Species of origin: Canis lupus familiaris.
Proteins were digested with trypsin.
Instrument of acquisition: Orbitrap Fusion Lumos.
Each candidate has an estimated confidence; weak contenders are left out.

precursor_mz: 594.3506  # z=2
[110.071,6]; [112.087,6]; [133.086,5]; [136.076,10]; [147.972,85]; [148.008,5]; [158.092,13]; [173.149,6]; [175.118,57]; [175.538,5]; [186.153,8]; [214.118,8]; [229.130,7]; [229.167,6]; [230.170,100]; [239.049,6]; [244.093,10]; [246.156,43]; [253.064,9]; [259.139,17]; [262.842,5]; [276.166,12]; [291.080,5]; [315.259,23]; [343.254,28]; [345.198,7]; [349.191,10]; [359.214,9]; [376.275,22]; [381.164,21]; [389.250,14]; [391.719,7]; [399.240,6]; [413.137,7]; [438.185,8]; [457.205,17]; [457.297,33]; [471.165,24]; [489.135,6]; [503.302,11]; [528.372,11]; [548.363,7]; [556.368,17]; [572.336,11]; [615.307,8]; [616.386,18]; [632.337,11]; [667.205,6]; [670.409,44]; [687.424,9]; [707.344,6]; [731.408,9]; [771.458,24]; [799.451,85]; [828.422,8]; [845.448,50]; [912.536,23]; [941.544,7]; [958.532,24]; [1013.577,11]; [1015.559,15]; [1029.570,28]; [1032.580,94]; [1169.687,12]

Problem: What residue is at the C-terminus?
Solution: Arginine, R.

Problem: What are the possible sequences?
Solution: (+229.16)-INVNEITR, very strong

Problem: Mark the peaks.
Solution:
y1: 175.12
y2: 276.17
y3: 389.25
y5: 632.34
y6: 731.41
y7: 845.45
b1: 343.25
b2: 457.30
b3: 556.37
b4: 670.41
b5: 799.45
b6: 912.54
b7: 1013.58
y1-NH3: 158.09
y2-NH3: 259.14
y5-NH3: 615.31
y7-NH3: 828.42
a1: 315.26
a3: 528.37
a5: 771.46
internal NVNE: 457.21
R-NH3 immonium: 112.09
tag ion: 230.17